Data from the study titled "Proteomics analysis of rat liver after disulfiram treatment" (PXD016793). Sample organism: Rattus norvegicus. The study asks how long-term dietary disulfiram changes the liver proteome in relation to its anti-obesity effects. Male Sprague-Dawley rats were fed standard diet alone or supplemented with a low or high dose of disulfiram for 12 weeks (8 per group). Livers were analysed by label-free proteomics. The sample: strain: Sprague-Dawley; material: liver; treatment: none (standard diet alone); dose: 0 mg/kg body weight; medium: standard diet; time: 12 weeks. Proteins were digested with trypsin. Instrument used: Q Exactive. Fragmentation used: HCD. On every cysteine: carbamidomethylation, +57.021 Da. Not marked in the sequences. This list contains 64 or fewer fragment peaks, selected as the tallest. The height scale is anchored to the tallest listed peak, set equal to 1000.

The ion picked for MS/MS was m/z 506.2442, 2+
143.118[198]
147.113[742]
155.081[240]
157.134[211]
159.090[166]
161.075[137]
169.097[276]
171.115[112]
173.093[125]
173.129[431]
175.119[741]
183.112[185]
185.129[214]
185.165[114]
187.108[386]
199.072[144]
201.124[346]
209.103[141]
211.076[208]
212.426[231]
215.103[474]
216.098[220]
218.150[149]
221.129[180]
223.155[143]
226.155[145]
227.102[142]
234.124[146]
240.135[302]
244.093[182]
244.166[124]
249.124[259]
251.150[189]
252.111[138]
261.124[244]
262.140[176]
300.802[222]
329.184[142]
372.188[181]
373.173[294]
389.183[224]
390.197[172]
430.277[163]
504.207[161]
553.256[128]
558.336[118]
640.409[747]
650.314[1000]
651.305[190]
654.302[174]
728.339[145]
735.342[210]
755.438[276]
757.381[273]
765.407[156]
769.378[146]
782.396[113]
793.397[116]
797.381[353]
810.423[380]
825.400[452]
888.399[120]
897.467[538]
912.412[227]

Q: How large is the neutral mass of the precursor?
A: The neutral mass is 1010.474 Da, from (m/z − 1.00728) × 2.

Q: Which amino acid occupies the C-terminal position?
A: That is lysine (K).

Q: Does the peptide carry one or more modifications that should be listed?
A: No, nothing to report.

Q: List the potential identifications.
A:
- VDFPYQDK: almost certain, 99%

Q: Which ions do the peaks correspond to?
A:
m/z 147.11: y1 +K
m/z 262.14: y2 +D
m/z 390.20: y3 +Q
m/z 553.26: y4 +Y
m/z 650.31: y5 +P
m/z 797.38: y6 +F
m/z 912.41: y7 +D
m/z 215.10: b2 +VD
m/z 372.19: y3-18
m/z 373.17: y3-17
m/z 187.11: a2
m/z 389.18: int(PYQ)
m/z 504.21: int(PYQD)